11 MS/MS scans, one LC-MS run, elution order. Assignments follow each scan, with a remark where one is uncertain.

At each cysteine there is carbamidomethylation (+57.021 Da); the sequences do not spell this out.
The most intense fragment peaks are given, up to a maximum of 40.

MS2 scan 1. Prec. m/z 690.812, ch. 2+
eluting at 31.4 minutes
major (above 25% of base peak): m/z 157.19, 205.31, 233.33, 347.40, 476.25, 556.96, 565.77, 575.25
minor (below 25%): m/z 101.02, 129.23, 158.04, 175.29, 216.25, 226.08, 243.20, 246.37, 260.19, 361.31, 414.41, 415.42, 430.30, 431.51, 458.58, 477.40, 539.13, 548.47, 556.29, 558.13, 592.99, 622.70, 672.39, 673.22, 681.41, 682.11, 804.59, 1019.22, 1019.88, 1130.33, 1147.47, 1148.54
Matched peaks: y1 = 175.29 | y2 = 246.37 | y3 = 347.40 | y4 = 476.25 | y5 = 575.25 | y7 = 804.59 | y9 = 1019.88 | y10 = 1147.47 | b2 = 233.33 | b3 = 361.31 | y1-H2O = 157.19 | y10-H2O++ = 565.77 | b2-NH3 = 216.25 | b6-H2O = 672.39 | a2 = 205.31 | a5 = 548.47 | prec-H2O++ = 681.41 | y4 iso1 = 477.40 | y10 iso1 = 1148.54
Possible peptides: {"TMQNTNDVETAR at M+1": 0.85, "other": 0.15}
Calculated mass: 1378.6147 Da

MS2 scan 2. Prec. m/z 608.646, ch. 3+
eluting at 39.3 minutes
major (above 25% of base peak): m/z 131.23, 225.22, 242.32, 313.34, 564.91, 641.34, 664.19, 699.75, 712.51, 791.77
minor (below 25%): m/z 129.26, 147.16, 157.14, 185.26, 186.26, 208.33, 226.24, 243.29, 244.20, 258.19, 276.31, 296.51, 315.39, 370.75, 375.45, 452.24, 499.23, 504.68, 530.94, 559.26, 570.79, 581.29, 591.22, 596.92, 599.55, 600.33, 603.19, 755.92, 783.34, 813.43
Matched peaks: y1 = 147.16 | y2 = 276.31 | y3 = 375.45 | y5 = 641.34 | y6 = 712.51 | y7 = 813.43 | y12++ = 664.19 | y13++ = 699.75 | y14++ = 755.92 | y14+++ = 504.68 | y15++ = 791.77 | b2 = 242.32 | b3 = 313.34 | y1-H2O = 129.26 | b2-NH3 = 225.22
Possible peptides: {"LQALANEQAATAHEVEK at M+1": 0.50, "LQALAN(+0.98)EQAATAHEVEK": 0.20, "LQALANEQ(+0.98)AATAHEVEK": 0.15}

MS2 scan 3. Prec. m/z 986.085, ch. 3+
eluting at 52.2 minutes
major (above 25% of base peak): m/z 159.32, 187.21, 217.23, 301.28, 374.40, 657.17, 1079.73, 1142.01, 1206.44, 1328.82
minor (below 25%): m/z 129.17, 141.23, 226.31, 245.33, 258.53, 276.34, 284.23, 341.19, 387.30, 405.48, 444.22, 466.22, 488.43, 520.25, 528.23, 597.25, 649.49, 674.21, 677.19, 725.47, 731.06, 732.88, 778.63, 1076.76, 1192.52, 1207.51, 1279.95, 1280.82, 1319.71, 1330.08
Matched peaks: y2 = 276.34 | y3 = 405.48 | y4 = 520.25 | y5 = 649.49 | y6 = 778.63 | y9 = 1079.73 | y10 = 1192.52 | y12++ = 725.47 | y19++ = 1142.01 | y20++ = 1206.44 | y22++ = 1328.82 | b2 = 187.21 | b3 = 301.28 | b6 = 674.21 | y1-H2O = 129.17 | y3-H2O = 387.30 | y18-H2O++ = 1076.76 | y22-H2O++ = 1319.71 | b3-NH3 = 284.23 | b5-NH3 = 528.23 | a2 = 159.32
Possible peptides: {"GENPFEIQDHPQDQQ(+0.98)IEGDEEDEEK": 0.25, "GENPFEIQDHPQDQ(+0.98)QIEGDEEDEEK": 0.25, "GENPFEIQDHPQ(+0.98)DQQIEGDEEDEEK": 0.20, "GENPFEIQ(+0.98)DHPQDQQIEGDEEDEEK": 0.20}

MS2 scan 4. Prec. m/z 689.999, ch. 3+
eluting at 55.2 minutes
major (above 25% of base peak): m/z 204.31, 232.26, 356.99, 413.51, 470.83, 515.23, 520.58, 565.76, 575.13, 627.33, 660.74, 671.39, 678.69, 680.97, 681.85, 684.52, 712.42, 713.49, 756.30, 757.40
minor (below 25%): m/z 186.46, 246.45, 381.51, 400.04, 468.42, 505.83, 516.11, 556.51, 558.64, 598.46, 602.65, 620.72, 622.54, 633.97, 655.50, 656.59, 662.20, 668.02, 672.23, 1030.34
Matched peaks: y3 = 381.51 | y4 = 468.42 | y6 = 756.30 | y8++ = 515.23 | y11++ = 678.69 | b5 = 655.50 | b6 = 712.42 | b6++ = 356.99 | b7++ = 413.51 | b11++ = 656.59 | a5 = 627.33 | b6 iso1 = 713.49
Possible peptides: {"HFIEQGINVCLCQSYAK at M+1": 0.70, "HFIEQGIN(+0.98)VCLCQSYAK": 0.10, "other": 0.20}

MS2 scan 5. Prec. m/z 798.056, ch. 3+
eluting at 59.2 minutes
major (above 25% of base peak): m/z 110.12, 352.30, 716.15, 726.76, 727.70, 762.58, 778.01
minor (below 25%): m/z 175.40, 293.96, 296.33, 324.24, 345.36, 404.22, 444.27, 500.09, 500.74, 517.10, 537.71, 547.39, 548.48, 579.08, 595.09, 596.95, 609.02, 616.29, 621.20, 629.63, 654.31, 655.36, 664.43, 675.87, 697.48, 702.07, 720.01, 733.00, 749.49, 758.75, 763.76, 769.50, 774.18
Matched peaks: y1 = 175.40 | y3 = 345.36 | y5 = 547.39 | y7 = 749.49 | y11++ = 621.20 | y14++ = 762.58 | y19+++ = 726.76 | b3 = 352.30 | b12++ = 697.48 | b16+++ = 616.29 | a3 = 324.24 | imm. H = 110.12
Possible peptides: {"TLHWDTDPSVLQLHSDSDLGR": 0.30, "EEVKEVYMGN(+0.98)VIQGGEGQAPTR": 0.05, "other": 0.65}

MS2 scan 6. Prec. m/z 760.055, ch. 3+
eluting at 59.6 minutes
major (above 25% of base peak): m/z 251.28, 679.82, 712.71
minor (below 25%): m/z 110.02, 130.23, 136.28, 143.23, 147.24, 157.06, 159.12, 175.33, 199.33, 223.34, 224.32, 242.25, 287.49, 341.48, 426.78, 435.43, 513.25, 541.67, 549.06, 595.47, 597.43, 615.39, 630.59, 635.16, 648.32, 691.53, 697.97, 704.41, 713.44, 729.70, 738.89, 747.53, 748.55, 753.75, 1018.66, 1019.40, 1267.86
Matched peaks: y1 = 147.24 | y6 = 753.75 | y12 = 1267.86 | y20++ = 1019.40 | b2 = 242.25 | y1-NH3 = 130.23
Possible peptides: {"IQPSGADLTQGSPSSVKLSFMQ": 0.80, "GAHGIIVVYDVTDQESYANVK": 0.10}

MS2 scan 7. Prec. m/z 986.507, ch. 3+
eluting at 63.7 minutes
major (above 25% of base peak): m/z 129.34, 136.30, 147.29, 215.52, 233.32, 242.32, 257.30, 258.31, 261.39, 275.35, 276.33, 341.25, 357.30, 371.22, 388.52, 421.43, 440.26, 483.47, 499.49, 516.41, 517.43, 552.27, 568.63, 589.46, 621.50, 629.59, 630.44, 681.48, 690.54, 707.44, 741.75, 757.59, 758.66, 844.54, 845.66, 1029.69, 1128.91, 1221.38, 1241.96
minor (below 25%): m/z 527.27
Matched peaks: y1 = 147.29 | y2 = 275.35 | y3 = 388.52 | y4 = 516.41 | y5 = 629.59 | y6 = 757.59 | y7 = 844.54 | y9 = 1029.69 | y10 = 1128.91 | y11 = 1241.96 | y11++ = 621.50 | b5 = 589.46 | b6 = 690.54 | b22++ = 1221.38 | y2-H2O = 257.30 | b2-H2O or y2-NH3 = 258.31 | imm. Y = 136.30 | y4 iso1 = 517.43 | y5 iso1 = 630.44
Possible peptides: {"FKAELTNSGSPYYQELVGQSQLQLQK at M+1": 0.85, "other": 0.15}
Calculated mass: 2955.4978 Da

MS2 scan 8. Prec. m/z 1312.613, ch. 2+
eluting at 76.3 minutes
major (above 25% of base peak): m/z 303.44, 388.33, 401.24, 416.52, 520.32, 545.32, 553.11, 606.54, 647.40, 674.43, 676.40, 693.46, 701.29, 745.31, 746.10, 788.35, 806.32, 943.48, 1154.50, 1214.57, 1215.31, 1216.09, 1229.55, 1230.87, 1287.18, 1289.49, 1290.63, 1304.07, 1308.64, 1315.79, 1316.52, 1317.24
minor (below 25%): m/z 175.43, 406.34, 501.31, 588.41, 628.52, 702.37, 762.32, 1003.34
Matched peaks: y1 = 175.43 | y2 = 303.44 | y3 = 416.52 | y4 = 545.32 | y5 = 674.43 | y6 = 745.31 | y11 = 1214.57 | y12 = 1315.79 | b6 = 693.46 | b7 = 806.32 | b11 = 1308.64 | b4-H2O = 401.24 | b6-NH3 = 676.40 | b7-H2O = 788.35 | prec-NH3++ = 1304.07
Possible peptides: {"SLSMCNLIMEETPDSGLAEEIQR at M+1": 0.90}
Calculated mass: 2622.1975 Da; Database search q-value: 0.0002

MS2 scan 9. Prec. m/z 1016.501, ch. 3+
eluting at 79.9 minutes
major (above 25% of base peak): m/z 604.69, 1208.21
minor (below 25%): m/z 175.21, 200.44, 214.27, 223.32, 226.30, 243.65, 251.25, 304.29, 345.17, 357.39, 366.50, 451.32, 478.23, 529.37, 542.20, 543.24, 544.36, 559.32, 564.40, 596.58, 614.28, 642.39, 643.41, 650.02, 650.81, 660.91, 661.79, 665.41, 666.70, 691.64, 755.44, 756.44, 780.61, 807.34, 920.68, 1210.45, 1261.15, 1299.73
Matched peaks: y1 = 175.21 | y2 = 304.29 | y3 = 451.32 | y3++ = 226.30 | y4 = 564.40 | y5 = 665.41 | y6 = 780.61 | y10++ = 604.69 | b2 = 251.25 | b4 = 529.37 | b5 = 642.39 | b6 = 755.44 | b11++ = 650.02 | b16++ = 920.68 | a2 = 223.32 | b5 iso1 = 643.41 | b6 iso1 = 756.44
Possible peptides: {"HLDYLIQATNETNVNIPQ(+0.98)MADTLFER": 0.60, "HLDYLIQ(+0.98)ATNETNVNIPQMADTLFER": 0.10, "HLDYLIQATNETNVNIPQMADTLFER at M+1": 0.10, "HLDYLIQATN(+0.98)ETNVNIPQMADTLFER": 0.05, "other": 0.15}

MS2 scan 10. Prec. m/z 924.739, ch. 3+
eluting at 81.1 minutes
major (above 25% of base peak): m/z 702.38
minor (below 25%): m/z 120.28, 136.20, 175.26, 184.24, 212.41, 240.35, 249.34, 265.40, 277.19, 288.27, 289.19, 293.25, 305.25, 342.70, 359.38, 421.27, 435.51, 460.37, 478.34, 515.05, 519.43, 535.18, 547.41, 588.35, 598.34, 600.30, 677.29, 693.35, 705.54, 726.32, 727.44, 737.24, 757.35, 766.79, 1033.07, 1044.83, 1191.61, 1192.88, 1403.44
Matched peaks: y1 = 175.26 | y2 = 288.27 | y3 = 435.51 | y4 = 598.34 | y5 = 726.32 | y8 = 1044.83 | y9 = 1191.61 | y11 = 1403.44 | y11++ = 702.38 | y12++ = 766.79 | b4 = 359.38 | b5 = 519.43 | b6 = 705.54 | y11-H2O++ = 693.35 | y12-H2O++ = 757.35 | imm. F = 120.28 | imm. Y = 136.20
Possible peptides: {"VDSGCWMLYEQPN(+0.98)FTGCQYFLR": 0.90}
Calculated mass: 2771.1818 Da; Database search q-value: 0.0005

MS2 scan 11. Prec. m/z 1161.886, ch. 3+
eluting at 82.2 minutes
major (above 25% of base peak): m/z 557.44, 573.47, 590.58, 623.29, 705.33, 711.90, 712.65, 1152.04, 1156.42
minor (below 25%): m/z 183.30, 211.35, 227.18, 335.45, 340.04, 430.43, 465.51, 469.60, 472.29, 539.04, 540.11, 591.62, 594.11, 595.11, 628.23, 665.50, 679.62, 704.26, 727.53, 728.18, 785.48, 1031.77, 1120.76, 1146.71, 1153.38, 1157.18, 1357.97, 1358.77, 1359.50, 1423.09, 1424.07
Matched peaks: y4 = 465.51 | y12 = 1423.09 | y12++ = 711.90 | y13++ = 785.48 | b4 = 472.29 | b11++ = 573.47 | b12++ = 623.29 | b13 = 1357.97 | b13++ = 679.62 | b14++ = 728.18 | y12 iso1 = 1424.07
Possible peptides: {"SDLRPGSTMEAVLPIMSQFPEIETCVECSAK at M+1": 0.35, "other": 0.65}

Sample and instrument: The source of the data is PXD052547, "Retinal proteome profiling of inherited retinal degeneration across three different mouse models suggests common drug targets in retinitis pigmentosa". Organism of origin: Mus musculus. Conditions of this sample: material: retina; genotype: RhoP23H/WT heterozygous; health: retinitis pigmentosa model (autosomal dominant). Proteins were proteolysed with trypsin. Acquired on Orbitrap Fusion Lumos with HCD. Fragments were measured at unit resolution, so match them within 0.5 m/z.